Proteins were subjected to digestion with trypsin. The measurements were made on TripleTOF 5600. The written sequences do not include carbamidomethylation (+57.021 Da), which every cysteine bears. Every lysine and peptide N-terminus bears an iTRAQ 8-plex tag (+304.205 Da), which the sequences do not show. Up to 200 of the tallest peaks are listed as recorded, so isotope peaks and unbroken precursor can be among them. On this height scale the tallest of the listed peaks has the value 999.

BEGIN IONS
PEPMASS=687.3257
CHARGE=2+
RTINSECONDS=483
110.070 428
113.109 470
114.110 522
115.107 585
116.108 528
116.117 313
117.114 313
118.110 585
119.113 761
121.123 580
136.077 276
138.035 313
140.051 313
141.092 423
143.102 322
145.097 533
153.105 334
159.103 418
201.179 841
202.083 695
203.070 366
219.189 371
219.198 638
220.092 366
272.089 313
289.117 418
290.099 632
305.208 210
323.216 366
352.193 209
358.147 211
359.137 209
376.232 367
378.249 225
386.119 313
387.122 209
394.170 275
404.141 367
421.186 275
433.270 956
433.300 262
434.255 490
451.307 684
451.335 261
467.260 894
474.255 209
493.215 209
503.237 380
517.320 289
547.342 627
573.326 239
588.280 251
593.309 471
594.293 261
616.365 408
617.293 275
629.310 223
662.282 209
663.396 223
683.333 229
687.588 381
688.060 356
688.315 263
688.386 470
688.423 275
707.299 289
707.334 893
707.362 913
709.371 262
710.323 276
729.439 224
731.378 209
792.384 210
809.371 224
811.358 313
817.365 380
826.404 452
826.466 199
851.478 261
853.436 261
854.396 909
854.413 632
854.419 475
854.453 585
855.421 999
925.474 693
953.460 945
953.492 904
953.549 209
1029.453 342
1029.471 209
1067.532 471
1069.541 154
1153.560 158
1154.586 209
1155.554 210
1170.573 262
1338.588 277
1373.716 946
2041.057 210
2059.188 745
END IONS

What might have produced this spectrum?
QCNFVNSNS
Posterior probability: 0.99
Other possibilities: n/a

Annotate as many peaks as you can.
113.109 [reporter ion], 114.110 [reporter ion], 115.107 [reporter ion], 116.108 [reporter ion], 116.117 [reporter ion], 117.114 [reporter ion], 118.110 [reporter ion], 119.113 [reporter ion], 202.083 [y2-18], 203.070 [y2-17], 220.092 [y2], 289.117 [y3-18], 290.099 [y3-17], 404.141 [y4-17], 433.270 [b1], 593.309 [b2], 707.334 [b3], 854.413 [b4], 953.492 [b5], 1067.532 [b6]

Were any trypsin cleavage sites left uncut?
None.

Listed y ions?
y2.

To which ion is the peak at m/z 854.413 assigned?
The m/z 854.413 peak is b4, meaning the first 4 residues (QCNF), charge 1+.